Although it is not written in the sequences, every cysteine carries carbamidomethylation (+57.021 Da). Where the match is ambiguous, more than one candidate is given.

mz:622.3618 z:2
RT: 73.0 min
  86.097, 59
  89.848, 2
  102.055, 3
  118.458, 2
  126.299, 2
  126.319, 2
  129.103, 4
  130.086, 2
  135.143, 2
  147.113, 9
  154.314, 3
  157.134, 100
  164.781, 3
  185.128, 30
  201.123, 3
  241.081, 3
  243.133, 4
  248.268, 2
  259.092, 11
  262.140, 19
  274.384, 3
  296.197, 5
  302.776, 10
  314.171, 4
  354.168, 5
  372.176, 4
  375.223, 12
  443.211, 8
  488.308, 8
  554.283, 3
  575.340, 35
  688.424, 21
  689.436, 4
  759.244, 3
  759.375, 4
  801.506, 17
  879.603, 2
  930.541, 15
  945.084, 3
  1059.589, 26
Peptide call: AIEELISLLDK (99%)
PTMs: none | Theoretical neutral mass: 1242.7071 Da | Mass error: +1.5 ppm | Cleavages seen: 9 of 10 | Protein's organism: Drosophila melanogaster | Measured neutral mass: 1242.709 Da
Fragment ions:
157.134	a2
86.097	imm L/I
575.340	y5
185.128	b2
1059.589	y9
688.424	y6
262.140	y2
801.506	y7
930.541	y8
375.223	y3
259.092	internal-EE
147.113	y1
443.211	b4
488.308	y4
354.168	internal-IEE-H2O
372.176	internal-IEE
129.103	y1-H2O
314.171	b3
243.133	internal-IE
201.123	internal-IS
102.055	imm E
241.081	internal-EE-H2O
130.086	y1-NH3

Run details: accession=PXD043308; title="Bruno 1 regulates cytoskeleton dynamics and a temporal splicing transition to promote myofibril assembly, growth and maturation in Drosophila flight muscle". Taxonomy: Drosophila melanogaster. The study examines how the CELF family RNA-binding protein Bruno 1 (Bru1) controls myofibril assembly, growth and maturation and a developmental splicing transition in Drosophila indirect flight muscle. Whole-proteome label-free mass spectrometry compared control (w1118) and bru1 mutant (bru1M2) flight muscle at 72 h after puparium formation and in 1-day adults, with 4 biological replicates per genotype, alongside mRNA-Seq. Conditions of this sample: material: flight muscle. The peptides result from digestion with trypsin. MS instrument: Q Exactive HF | fragmentation: HCD.